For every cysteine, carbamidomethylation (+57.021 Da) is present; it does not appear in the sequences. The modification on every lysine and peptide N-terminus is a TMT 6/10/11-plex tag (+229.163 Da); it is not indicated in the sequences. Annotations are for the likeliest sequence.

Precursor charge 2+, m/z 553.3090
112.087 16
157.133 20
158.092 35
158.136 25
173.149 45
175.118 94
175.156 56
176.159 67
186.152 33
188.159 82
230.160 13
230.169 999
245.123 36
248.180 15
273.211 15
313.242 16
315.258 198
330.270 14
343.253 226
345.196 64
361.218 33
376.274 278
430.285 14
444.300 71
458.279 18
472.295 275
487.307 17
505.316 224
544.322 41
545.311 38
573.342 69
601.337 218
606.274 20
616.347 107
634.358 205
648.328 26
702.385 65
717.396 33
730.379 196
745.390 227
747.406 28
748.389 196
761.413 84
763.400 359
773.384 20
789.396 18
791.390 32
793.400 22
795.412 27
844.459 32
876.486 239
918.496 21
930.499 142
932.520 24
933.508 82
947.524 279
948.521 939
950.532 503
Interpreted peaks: 175.118 y1 +R; 361.218 y3 +VS; 648.328 y6 +SAE; 761.413 y7 +L; 345.196 b1 +D; 458.279 b2 +L; 545.311 b3 +S; 616.347 b4 +A; 745.390 b5 +E; 844.459 b6 +V; 158.092 y1-NH3; 245.123 y2-NH3; 430.285 a2; 717.396 a5; 112.087 imm(R-NH3); 230.169 cleaved tag
Shortlist:
- DLSAEVSR (prob. 0.90)
Modified residues: only the fixed ones | Chemical formula: C43[13C]4H81N12[15N]O17 | Calculated monoisotopic mass: 1104.5978 Da | Precursor error: +5.1 ppm | Cleavages seen: 7 of 7 | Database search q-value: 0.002 | Order not shown by the fragments: none

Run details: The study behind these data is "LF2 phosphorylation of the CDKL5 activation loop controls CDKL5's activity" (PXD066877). The sample was sourced from Chlamydomonas reinhardtii. Flagella proteins separated by SDS-PAGE, in-gel trypsin digestion, TMT 6-plex labelling, high-pH reversed-phase fractionation (8 fractions) or Fe-NTA phosphopeptide enrichment; nanoLC C18 on Q Exactive Plus or Orbitrap Fusion. The sample: method: TMT 6-plex, Q Exactive Plus. The protein sample was treated with trypsin for digestion. The fragmentation method was HCD.